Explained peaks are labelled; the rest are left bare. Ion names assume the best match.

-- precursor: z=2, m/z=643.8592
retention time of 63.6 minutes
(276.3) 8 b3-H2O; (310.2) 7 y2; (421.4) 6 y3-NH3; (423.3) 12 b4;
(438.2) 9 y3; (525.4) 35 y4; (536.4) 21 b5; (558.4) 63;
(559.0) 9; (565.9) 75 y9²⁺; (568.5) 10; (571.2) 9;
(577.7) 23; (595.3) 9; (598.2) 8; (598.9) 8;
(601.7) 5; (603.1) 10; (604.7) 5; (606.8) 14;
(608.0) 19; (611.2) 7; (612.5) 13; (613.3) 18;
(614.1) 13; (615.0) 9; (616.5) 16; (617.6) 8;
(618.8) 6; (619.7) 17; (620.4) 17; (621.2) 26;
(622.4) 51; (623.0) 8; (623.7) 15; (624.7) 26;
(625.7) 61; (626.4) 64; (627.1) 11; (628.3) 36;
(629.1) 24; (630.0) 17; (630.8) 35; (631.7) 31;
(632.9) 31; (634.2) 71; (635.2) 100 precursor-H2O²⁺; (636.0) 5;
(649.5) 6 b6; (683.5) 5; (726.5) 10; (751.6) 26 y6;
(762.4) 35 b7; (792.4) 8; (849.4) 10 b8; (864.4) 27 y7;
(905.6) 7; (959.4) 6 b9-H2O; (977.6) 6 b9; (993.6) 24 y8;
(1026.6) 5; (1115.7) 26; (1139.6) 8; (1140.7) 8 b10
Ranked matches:
#1 GVHELLLSQYK, very high
Mass error: +0.6 ppm
Share of listed intensity explained: 32%
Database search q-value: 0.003
Protein: Ribosome assembly protein 1 (RIA1, P53893)
Location: 774-784
Species: Saccharomyces cerevisiae
Stretches of unproven order: G1-V2

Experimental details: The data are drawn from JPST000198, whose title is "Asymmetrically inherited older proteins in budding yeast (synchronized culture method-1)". The sample was taken from Saccharomyces cerevisiae. The peptides result from digestion with trypsin. Instrument used: LTQ Orbitrap. Low-resolution MS/MS; allow 0.5 m/z on fragment masses.